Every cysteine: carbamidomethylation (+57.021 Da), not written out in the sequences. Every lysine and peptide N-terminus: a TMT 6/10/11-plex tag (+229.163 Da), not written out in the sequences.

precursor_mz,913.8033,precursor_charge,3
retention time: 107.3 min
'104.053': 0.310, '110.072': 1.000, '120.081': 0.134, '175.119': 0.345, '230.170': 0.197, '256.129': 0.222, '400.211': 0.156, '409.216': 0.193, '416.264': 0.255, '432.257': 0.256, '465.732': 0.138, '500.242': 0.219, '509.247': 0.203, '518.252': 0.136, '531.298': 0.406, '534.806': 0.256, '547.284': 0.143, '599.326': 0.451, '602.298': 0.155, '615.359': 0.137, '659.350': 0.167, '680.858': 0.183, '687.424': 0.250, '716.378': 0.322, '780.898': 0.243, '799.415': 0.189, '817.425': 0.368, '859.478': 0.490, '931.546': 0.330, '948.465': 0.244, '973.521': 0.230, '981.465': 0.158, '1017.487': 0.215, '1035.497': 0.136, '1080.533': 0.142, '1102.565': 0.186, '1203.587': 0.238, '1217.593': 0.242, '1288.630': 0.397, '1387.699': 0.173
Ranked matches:
  SLGISPFHEYAEVVFTAN[Deamidated]DSGLR | probable
Calculated monoisotopic mass: 2738.3755 Da; Precursor mass error: +4.6 ppm; Matched intensity: 48%; Bonds covered: 12 of 22; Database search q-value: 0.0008; Protein: Transthyretin (TTR, A0A8C0YWX6); Protein positions: 101-123; Taxon: Canis lupus; Measured neutral mass: 2738.388 Da; Order not fixed by the main ion series: S1-S5, P6-F7, F15-N18, S20-L22
Ions assigned: 110.072: imm H, 120.081: imm F, 175.119: y_1, 230.170: tag ion, 432.257: y_4, 534.806: b_8^2, 547.284: y_5, 599.326: b_9^2, 680.858: b_10^2, 687.424: b_5, 716.378: b_11^2, 780.898: b_12^2, 931.546: b_7, 981.465: y_9, 1080.533: y_10, 1203.587: y_22-NH3^2, 1217.593: b_21-H2O^2

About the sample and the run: This sample is of Canis lupus familiaris origin. Cerebrospinal fluid proteomes of healthy dogs, dogs with idiopathic epilepsy with or without antiepileptic medication, and dogs with seizures due to structural brain abnormalities were compared. Individual samples were TMT-labelled and multiplexed with a pooled internal standard. Recorded for this sample: material: cerebrospinal fluid. The sample was digested using trypsin. The measurements were made on Q Exactive Plus.